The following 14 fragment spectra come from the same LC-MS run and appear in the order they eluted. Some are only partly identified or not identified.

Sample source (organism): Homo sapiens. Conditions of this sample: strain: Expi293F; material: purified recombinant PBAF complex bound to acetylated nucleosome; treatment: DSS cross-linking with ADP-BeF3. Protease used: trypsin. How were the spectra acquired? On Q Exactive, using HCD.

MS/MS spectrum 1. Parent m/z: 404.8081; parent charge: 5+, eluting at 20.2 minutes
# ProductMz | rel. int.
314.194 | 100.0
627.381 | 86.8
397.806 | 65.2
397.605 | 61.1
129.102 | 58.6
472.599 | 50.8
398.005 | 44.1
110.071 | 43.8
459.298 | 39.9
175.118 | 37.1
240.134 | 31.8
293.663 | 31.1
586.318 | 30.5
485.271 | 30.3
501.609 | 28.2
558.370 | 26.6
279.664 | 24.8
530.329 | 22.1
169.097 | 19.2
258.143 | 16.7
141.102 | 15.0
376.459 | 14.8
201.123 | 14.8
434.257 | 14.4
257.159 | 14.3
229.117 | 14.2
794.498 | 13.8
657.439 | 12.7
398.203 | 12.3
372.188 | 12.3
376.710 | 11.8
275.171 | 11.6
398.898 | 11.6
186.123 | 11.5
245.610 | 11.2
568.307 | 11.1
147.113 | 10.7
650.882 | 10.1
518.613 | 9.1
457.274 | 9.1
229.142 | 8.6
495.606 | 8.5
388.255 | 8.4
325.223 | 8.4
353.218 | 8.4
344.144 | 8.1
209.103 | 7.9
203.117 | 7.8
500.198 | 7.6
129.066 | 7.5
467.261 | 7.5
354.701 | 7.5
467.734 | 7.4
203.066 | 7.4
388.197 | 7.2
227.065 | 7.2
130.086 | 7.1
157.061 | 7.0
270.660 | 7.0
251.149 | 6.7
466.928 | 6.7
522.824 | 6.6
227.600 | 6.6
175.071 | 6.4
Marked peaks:
y1: 175.118
y4: 459.298
y5: 558.370
y6: 657.439
y7: 794.498
y9++: 522.824
y12++: 650.882
y12+++: 434.257
y13+++: 472.599
y14+++: 501.609
b2: 229.117
b3: 344.144
b5-H2O: 500.198
a2: 201.123
immonium H: 110.071
Candidates:
#1 VEDSSSN[Deamidated]GQAHIHVVGVKR	probable
Formula: C84H138N28O30

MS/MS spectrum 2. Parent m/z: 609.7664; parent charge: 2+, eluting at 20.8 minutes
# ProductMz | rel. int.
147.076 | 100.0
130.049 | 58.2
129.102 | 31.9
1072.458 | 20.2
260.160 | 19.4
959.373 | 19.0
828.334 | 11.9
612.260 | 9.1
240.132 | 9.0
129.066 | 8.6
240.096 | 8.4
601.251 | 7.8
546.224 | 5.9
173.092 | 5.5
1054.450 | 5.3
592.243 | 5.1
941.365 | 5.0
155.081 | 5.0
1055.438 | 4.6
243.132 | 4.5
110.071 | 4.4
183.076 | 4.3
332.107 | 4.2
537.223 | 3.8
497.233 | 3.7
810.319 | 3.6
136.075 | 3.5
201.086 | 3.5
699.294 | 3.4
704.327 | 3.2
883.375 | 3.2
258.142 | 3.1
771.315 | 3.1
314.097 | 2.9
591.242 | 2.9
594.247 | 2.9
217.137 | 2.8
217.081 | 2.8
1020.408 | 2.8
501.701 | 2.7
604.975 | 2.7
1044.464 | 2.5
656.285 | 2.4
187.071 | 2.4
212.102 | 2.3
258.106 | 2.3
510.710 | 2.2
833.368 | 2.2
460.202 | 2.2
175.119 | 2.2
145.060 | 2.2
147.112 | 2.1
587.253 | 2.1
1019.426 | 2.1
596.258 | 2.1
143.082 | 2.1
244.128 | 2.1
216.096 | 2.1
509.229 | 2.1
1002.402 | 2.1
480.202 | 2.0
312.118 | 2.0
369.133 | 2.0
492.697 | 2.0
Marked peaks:
y1: 147.076
y2: 260.160
b2: 258.106
b4: 497.233
b5: 612.260
b6: 699.294
b7: 828.334
b8: 959.373
b9: 1072.458
y1-H2O: 129.066
y1-NH3: 130.049
y2-NH3: 243.132
y7-NH3: 833.368
b2-H2O: 240.096
b5-H2O: 594.247
b7-H2O: 810.319
b8-H2O: 941.365
b9-H2O: 1054.450
b9-NH3: 1055.438
a9: 1044.464
parent-NH3++: 601.251
int SE: 217.081
int E[Dehydrated]K: 240.132
int KD: 244.128
int DSE-H2O: 314.097
int DSE: 332.107
int KDSE: 460.202
Candidates:
#1 EQE[Dehydrated]KDSEMLQ	possible
#2 E[Dehydrated]QEKDSEMLQ	unlikely
#3 EQEKD[Dehydrated]SEMLQ	unlikely

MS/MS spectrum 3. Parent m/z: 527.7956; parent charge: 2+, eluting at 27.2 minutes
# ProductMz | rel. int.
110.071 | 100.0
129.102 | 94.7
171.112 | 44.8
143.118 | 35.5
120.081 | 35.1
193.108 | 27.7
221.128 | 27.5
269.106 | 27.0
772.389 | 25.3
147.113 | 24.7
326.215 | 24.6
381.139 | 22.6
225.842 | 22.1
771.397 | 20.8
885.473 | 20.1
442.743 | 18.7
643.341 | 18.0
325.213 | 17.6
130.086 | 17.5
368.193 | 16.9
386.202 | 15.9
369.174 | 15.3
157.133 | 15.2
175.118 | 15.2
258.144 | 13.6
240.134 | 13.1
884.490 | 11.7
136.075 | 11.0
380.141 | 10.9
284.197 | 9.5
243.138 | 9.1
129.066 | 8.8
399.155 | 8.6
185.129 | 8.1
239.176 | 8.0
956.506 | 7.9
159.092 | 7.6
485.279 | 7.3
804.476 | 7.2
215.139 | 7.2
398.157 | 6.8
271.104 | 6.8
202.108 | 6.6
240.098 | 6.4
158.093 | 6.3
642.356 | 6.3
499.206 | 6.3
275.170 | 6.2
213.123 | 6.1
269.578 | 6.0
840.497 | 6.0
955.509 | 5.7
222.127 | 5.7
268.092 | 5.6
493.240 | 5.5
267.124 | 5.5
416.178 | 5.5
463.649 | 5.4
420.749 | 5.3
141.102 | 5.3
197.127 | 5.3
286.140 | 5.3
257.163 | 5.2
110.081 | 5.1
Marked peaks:
y1: 147.113
y2: 275.170
y6: 642.356
y7: 771.397
y7++: 386.202
y8: 884.490
y8++: 442.743
y9: 955.509
b2: 171.112
b3: 284.197
y1-H2O: 129.102
y1-NH3: 130.086
y2-NH3: 258.144
a2: 143.118
int S[Dehydrated]AV: 240.134
int S[Dehydrated]AVQ: 368.193
int ES[Dehydrated]AV: 369.174
Candidates:
#1 VAIES[Dehydrated]AVQQK	possible
#2 VAIE[Dehydrated]SAVQQK	unlikely

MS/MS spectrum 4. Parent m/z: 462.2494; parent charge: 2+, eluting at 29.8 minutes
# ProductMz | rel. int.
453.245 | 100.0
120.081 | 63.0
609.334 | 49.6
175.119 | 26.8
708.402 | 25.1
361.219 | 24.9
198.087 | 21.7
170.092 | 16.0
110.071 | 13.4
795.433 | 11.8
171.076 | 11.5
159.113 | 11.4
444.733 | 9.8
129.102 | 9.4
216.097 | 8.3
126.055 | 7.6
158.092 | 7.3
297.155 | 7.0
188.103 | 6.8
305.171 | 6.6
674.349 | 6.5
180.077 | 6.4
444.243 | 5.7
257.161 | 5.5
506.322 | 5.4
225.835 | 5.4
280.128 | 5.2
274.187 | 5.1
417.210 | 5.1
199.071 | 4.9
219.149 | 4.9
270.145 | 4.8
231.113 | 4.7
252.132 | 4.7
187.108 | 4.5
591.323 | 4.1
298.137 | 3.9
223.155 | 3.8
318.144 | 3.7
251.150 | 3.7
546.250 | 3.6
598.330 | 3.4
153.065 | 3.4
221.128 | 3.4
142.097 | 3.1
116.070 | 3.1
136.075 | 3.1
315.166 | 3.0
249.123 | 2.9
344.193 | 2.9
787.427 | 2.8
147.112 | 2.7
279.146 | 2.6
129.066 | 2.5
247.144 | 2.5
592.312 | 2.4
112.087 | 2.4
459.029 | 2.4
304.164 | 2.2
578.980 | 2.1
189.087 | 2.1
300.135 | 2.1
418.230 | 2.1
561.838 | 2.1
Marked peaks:
y1: 175.119
y2: 274.187
y3: 361.219
y5: 609.334
y5++: 305.171
y6: 708.402
y7: 795.433
b2: 216.097
b3: 315.166
y1-NH3: 158.092
y2-NH3: 257.161
y3-NH3: 344.193
y5-H2O: 591.323
y5-NH3: 592.312
b2-H2O: 198.087
b2-NH3: 199.071
b3-H2O: 297.155
b3-NH3: 298.137
b5-NH3: 546.250
a2: 188.103
parent-H2O++: 453.245
int SV-CO: 159.113
int TS-H2O: 171.076
int SV: 187.108
int TS: 189.087
int VF-CO: 219.149
int FT-CO: 221.128
int FT-H2O: 231.113
int VF: 247.144
int FT: 249.123
immonium R-NH3: 112.087
immonium F: 120.081
Candidates:
#1 QSVFTSVR	confident
Formula: C40H66N12O13 | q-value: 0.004 | Termini: one end was not made by the enzyme

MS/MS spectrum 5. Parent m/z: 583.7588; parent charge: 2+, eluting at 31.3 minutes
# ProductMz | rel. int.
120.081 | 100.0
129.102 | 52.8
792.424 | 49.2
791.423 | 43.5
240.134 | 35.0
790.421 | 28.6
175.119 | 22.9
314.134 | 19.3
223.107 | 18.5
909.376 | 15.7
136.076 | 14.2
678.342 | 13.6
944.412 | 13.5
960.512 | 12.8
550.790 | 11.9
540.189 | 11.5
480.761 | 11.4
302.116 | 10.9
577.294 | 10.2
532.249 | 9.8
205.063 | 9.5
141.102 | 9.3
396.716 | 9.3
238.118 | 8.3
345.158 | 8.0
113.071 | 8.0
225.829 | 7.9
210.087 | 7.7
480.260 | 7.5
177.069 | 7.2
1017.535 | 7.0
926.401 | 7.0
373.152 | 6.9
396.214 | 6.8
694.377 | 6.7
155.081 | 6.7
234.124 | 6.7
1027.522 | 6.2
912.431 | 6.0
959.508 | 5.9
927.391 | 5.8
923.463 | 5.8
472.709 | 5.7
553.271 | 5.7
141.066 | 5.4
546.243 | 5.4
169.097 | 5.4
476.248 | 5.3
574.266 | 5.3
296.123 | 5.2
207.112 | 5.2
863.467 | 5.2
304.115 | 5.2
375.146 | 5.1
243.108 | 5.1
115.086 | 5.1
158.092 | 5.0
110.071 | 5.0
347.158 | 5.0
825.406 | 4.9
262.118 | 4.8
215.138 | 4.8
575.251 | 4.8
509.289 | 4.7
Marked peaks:
y2: 223.107
y8: 909.376
b8: 944.412
b8++: 472.709
b9++: 546.243
b2-H2O: 240.134
b8-H2O: 926.401
b8-NH3: 927.391
parent-NH3++: 575.251
int PTD-H2O: 296.123
int PTD: 314.134
immonium F: 120.081
Candidates:
#1 EKPTDMQNFG	possible

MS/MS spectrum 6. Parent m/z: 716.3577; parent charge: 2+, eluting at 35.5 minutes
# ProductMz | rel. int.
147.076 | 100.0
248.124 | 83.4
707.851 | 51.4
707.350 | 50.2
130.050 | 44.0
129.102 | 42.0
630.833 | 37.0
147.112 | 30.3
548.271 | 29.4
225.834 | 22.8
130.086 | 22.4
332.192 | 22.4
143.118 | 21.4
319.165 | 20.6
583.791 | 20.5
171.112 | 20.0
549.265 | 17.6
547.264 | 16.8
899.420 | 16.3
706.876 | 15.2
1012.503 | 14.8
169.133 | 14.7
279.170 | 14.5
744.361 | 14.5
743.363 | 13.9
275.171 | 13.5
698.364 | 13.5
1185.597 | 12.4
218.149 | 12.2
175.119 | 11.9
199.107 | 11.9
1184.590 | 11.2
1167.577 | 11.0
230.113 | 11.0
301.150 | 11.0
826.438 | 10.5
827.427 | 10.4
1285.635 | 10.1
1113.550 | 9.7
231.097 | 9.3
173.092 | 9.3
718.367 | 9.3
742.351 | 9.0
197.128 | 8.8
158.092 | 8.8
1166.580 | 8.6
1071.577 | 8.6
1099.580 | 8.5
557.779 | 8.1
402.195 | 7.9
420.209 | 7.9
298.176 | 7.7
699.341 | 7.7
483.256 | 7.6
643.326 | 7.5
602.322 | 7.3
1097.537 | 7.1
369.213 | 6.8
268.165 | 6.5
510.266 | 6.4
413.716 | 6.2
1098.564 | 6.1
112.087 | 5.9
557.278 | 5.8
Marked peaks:
y1: 147.076
y2: 248.124
y3: 319.165
y4: 420.209
b2: 199.107
b3: 298.176
b4: 369.213
b5: 483.256
b9: 899.420
b10: 1012.503
b11: 1113.550
b12: 1184.590
b13: 1285.635
y1-NH3: 130.050
y2-H2O: 230.113
y2-NH3: 231.097
y3-H2O: 301.150
y4-H2O: 402.195
b12-H2O: 1166.580
a2: 171.112
parent-H2O++: 707.350
int PV-CO: 169.133
int TA: 173.092
int PV: 197.128
int PVA: 268.165
int PVANQ: 510.266
parent-H2O++ iso1: 707.851
b12-H2O iso1: 1167.577
b12 iso1: 1185.597
Candidates:
#1 TPVANQSSNLTATQ	confident
Formula: C58H98N18O24 | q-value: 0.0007 | Termini: one end was not made by the enzyme

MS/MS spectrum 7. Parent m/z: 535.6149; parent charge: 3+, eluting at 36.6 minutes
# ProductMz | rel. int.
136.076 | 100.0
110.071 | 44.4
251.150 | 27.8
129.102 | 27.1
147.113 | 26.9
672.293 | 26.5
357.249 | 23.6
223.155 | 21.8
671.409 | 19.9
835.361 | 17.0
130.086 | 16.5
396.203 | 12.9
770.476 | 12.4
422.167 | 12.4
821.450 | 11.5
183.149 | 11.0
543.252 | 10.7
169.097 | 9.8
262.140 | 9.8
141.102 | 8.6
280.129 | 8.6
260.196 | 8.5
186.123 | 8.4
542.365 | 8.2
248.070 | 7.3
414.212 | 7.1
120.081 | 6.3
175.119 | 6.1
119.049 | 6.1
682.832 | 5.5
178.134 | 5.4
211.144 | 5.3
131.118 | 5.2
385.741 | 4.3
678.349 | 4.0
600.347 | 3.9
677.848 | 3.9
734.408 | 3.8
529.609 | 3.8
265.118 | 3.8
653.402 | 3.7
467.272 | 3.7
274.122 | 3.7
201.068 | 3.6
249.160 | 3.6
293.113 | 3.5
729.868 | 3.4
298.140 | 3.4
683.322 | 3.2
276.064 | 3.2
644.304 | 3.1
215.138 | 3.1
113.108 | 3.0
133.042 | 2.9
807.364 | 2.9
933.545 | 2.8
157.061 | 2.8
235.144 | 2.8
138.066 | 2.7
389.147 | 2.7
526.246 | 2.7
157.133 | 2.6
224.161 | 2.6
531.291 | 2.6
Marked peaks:
y1: 147.113
y2: 260.196
y3: 357.249
y4: 542.365
y5: 671.409
y6: 770.476
y6++: 385.741
y7: 933.545
y7++: 467.272
y10++: 677.848
b2: 251.150
b3: 414.212
b4: 543.252
b5: 672.293
b6: 835.361
b11++: 729.868
y1-H2O: 129.102
y1-NH3: 130.086
y5-H2O: 653.402
b3-H2O: 396.203
a2: 223.155
a5: 644.304
a6: 807.364
parent-H2O+++: 529.609
int PL-CO: 183.149
int PL: 211.144
int YE-CO: 265.118
int YE: 293.113
immonium H: 110.071
immonium Y: 136.076
y10++ iso1: 678.349
Candidates:
#1 HLYEEYVEK[Carbamidomethyl]PLK	probable
Formula: C75H113N17O22 | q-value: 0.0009

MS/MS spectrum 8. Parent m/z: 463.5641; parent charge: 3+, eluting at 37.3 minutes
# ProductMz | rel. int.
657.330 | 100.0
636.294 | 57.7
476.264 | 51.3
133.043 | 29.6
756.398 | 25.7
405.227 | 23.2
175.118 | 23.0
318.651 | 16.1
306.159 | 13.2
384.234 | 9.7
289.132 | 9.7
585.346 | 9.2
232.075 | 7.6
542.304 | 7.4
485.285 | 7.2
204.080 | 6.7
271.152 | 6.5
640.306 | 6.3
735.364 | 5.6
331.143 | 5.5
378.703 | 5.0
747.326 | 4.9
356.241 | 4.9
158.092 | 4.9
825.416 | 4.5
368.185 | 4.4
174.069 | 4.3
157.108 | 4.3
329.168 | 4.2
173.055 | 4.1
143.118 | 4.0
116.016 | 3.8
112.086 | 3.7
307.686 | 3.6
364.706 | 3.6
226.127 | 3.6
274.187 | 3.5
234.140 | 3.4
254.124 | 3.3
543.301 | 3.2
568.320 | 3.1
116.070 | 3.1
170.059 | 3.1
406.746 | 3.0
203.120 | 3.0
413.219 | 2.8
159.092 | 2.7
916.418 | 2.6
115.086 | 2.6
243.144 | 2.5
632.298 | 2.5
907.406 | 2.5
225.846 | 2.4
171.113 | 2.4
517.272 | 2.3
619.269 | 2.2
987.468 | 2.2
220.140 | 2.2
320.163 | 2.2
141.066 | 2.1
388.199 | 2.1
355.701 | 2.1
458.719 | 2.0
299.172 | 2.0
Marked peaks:
y1: 175.118
y2: 274.187
y4: 517.272
y5: 632.298
y6: 747.326
b2++: 158.092
y1-H2O: 157.108
immonium R-NH3: 112.086
immonium W: 159.092
Candidates:
#1 WKDIVDDNEVR	probable
Formula: C60H93N17O21 | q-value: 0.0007 | Termini: one end was not made by the enzyme

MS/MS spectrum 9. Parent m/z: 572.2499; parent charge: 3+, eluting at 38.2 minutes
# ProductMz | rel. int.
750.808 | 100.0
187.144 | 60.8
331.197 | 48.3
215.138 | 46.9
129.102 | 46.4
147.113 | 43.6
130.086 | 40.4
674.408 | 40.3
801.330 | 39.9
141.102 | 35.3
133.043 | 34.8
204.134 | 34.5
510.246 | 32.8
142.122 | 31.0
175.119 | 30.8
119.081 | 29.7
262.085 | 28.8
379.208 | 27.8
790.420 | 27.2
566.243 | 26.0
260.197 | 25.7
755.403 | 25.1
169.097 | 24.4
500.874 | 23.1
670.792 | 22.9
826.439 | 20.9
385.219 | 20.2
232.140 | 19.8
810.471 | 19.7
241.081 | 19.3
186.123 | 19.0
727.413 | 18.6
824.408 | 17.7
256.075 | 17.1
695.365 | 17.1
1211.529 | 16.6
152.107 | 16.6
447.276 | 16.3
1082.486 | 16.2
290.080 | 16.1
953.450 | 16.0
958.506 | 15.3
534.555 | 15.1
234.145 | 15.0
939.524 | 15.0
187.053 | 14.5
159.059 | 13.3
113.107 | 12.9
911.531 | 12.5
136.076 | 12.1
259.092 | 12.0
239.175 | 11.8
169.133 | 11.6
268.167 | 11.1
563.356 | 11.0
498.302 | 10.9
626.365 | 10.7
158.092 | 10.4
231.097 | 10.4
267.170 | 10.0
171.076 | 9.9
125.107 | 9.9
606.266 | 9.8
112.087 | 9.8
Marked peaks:
y1: 175.119
y2: 232.140
y3: 379.208
y4: 510.246
y5: 695.365
y6: 824.408
y7: 953.450
y8: 1082.486
y9: 1211.529
y9++: 606.266
y10++: 670.792
y11++: 750.808
y11+++: 500.874
y12++: 801.330
y12+++: 534.555
b2: 215.138
y1-NH3: 158.092
a2: 187.144
parent-H2O+++: 566.243
immonium R-NH3: 112.087
immonium C(cam): 133.043
Candidates:
#1 LTC[Carbamidomethyl]EEEEEK[Carbamidomethyl]MFGR	probable
Formula: C70H111N19O27S2 | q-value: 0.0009

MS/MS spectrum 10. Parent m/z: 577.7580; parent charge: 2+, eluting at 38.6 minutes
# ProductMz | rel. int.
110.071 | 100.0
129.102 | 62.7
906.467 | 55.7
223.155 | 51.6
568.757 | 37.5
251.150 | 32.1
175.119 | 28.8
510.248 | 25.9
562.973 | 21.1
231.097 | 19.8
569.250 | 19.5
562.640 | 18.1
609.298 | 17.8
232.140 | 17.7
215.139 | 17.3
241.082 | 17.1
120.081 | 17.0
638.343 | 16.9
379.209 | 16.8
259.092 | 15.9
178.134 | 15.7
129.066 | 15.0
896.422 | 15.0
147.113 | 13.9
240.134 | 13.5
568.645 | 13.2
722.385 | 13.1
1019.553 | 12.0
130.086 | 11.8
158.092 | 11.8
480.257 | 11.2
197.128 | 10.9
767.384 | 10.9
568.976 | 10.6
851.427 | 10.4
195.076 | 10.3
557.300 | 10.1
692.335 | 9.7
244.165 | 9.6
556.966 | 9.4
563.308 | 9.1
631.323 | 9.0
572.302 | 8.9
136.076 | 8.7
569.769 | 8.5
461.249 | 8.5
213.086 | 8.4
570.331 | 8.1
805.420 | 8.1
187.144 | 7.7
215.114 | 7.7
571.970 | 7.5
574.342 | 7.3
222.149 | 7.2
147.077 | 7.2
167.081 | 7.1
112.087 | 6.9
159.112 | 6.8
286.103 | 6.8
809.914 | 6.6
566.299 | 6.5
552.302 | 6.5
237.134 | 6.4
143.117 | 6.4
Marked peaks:
y1: 175.119
y2: 232.140
y3: 379.209
y4: 510.248
y5: 638.343
y6: 767.384
y7: 896.422
b2: 259.092
y1-NH3: 158.092
y2-NH3: 215.114
b2-H2O: 241.082
a2: 231.097
parent-H2O++: 568.757
parent-NH3++: 569.250
immonium R-NH3: 112.087
immonium F: 120.081
Candidates:
#1 EEEEKMFGR	confident
Formula: C48H75N13O18S | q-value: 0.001 | Termini: one end was not made by the enzyme

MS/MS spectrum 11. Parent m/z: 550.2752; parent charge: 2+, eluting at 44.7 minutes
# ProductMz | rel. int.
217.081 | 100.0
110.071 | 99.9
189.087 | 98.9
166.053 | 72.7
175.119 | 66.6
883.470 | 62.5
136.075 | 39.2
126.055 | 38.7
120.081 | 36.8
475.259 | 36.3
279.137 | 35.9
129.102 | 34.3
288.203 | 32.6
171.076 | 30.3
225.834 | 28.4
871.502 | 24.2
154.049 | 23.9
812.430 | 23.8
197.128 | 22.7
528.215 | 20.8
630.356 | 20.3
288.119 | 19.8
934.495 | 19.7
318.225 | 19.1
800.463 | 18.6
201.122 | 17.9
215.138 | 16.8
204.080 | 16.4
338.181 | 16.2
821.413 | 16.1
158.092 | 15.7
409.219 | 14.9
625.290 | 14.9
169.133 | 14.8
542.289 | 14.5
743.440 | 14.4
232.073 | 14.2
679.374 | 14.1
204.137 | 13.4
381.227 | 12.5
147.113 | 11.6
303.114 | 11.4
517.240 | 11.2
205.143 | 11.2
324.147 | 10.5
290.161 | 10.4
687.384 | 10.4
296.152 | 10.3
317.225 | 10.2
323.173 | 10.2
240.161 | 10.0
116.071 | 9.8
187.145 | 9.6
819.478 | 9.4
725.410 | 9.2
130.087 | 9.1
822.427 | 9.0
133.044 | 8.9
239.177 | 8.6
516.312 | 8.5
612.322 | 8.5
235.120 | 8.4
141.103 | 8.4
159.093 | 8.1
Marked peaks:
y1: 166.053
y2: 279.137
y4: 475.259
y5: 612.322
y7: 812.430
y8: 883.470
b2: 217.081
b3: 288.119
b6: 625.290
b8: 821.413
b9: 934.495
y2-CH4SO: 215.138
a2: 189.087
int PV-CO: 169.133
int PV: 197.128
int SL: 201.122
int HP: 235.120
int SLH: 338.181
int ASLH: 409.219
immonium H: 110.071
Candidates:
#1 SEASLHPVLM[Oxidation]	confident
Formula: C47H78N12O16S | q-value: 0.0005 | Termini: one end was not made by the enzyme

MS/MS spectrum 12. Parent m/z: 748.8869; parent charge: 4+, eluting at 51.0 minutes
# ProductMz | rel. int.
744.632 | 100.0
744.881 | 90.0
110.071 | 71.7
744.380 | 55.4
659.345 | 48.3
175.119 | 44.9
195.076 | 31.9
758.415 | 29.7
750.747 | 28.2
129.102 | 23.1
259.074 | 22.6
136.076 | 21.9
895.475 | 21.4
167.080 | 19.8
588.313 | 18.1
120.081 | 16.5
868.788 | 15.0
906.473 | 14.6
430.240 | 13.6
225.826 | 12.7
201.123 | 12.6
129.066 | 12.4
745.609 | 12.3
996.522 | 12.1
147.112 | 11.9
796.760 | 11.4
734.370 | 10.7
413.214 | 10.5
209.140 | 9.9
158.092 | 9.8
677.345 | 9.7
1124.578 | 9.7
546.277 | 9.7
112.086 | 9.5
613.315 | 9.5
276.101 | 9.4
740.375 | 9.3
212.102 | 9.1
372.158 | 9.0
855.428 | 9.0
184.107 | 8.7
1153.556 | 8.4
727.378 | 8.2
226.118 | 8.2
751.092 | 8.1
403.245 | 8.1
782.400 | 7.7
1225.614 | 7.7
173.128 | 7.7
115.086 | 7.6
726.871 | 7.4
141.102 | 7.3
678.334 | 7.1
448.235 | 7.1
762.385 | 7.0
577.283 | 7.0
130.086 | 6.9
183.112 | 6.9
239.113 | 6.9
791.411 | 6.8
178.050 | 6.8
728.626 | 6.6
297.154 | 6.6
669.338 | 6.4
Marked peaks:
y1: 175.119
y4: 430.240
y6: 588.313
y7: 659.345
y8: 758.415
y9: 895.475
y9++: 448.235
y10: 996.522
y11: 1124.578
y12: 1225.614
y12++: 613.315
y13++: 677.345
y14++: 726.871
y16++: 855.428
y22+++: 796.760
y24+++: 868.788
y25+++: 906.473
b2: 276.101
y1-NH3: 158.092
y4-NH3: 413.214
y15-NH3++: 782.400
b2-CH4SO: 212.102
b2-NH3: 259.074
b3-NH3: 372.158
b10-NH3: 1153.556
b10-NH3++: 577.283
b13-NH3++: 762.385
parent-H2O++++: 744.380
parent-NH3++++: 744.632
int LS-CO: 173.128
int LS-H2O: 183.112
int LS: 201.123
int PQ: 226.118
int TH: 239.113
int PQA: 297.154
immonium H: 110.071
immonium R-NH3: 112.086
y14++ iso1: 727.378
parent-NH3++++ iso1: 744.881
Candidates:
#1 QM[Oxidation]LSEIRPQAIEQVQTQTHVASAPASR	confident
Formula: C125H210N40O43S | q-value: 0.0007 | Termini: one end was not made by the enzyme

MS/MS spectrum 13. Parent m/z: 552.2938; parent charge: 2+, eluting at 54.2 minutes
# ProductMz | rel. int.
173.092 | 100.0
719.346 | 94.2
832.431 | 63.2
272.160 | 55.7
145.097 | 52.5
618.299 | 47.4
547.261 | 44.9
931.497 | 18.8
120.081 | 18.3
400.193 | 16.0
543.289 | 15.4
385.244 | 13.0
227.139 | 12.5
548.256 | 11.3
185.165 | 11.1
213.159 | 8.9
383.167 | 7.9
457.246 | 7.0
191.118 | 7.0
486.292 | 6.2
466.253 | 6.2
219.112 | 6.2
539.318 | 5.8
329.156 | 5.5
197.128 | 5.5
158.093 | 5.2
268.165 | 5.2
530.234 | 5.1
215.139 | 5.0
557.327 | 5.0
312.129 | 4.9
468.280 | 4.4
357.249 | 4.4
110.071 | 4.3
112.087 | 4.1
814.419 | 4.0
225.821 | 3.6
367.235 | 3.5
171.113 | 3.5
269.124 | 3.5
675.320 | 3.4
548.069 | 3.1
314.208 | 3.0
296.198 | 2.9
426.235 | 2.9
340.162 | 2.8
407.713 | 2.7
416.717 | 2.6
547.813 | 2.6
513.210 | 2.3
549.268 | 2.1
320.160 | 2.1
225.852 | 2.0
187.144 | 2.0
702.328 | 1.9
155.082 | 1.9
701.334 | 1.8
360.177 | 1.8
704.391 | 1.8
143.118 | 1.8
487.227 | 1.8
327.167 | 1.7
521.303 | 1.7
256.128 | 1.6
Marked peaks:
y3: 329.156
y4: 400.193
y5: 547.261
y6: 618.299
y7: 719.346
y7++: 360.177
y8: 832.431
y8++: 416.717
y9: 931.497
y9++: 466.253
b2: 173.092
b3: 272.160
b4: 385.244
b5: 486.292
b6: 557.327
b7: 704.391
y1-NH3: 158.093
y3-NH3: 312.129
y4-NH3: 383.167
y5-NH3: 530.234
y7-H2O: 701.334
y8-H2O: 814.419
y8-H2O++: 407.713
y9-H2O++: 457.246
b2-H2O: 155.082
b4-H2O: 367.235
b5-H2O: 468.280
b6-H2O: 539.318
a2: 145.097
a4: 357.249
parent-H2O++: 543.289
int AV-CO: 143.118
int AV: 171.113
int VL-CO: 185.165
int LT-CO: 187.144
int AF-CO: 191.118
int LT-H2O: 197.128
int VL: 213.159
int LT: 215.139
int AF: 219.112
int VLT-H2O: 296.198
int VLT: 314.208
int TAF: 320.160
immonium R-NH3: 112.087
immonium F: 120.081
Candidates:
#1 TAVLTAFAN[Ammonia-loss]GR	likely

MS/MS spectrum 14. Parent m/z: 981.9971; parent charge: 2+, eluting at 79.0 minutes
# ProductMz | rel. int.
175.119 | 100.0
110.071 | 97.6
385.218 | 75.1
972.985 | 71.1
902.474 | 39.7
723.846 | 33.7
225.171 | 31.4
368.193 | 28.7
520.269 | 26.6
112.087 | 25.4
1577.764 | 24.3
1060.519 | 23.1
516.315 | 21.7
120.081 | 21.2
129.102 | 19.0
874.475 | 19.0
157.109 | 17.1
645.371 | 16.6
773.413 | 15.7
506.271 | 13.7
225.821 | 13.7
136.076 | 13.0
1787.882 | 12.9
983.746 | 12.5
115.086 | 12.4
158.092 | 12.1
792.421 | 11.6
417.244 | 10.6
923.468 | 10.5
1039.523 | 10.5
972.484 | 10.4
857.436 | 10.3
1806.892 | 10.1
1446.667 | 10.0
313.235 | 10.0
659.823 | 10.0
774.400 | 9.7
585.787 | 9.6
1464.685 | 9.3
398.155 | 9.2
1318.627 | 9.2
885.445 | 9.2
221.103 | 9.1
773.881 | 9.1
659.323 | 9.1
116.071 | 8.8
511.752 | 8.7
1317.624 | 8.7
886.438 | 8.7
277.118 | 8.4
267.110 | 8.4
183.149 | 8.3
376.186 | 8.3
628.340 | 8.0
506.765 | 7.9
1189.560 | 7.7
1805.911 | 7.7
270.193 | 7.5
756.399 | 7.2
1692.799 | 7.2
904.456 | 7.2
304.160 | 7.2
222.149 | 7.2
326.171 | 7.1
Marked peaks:
y1: 175.119
y2: 304.160
y3: 417.244
y4: 516.315
y6: 792.421
y7: 923.468
y8: 1060.519
y9: 1189.560
y11: 1464.685
y12: 1577.764
y13: 1692.799
y14: 1805.911
b2: 270.193
b3: 385.218
b5: 645.371
b7: 902.474
b8: 1039.523
b8++: 520.269
b9++: 585.787
b10: 1317.624
b10++: 659.323
b11: 1446.667
b11++: 723.846
b14: 1787.882
y1-H2O: 157.109
y1-NH3: 158.092
y6-H2O: 774.400
b3-NH3: 368.193
b5-NH3: 628.340
b6-NH3: 756.399
b7-NH3: 885.445
b8-NH3++: 511.752
a7: 874.475
parent-H2O++: 972.484
parent-NH3++: 972.985
int EH: 267.110
int FE: 277.118
int DLF: 376.186
immonium H: 110.071
immonium R-NH3: 112.087
immonium F: 120.081
b10++ iso1: 659.823
b10 iso1: 1318.627
Candidates:
#1 RLDLFQEHMFEVLER at M+1	confident
Formula: C88H136N24O25S | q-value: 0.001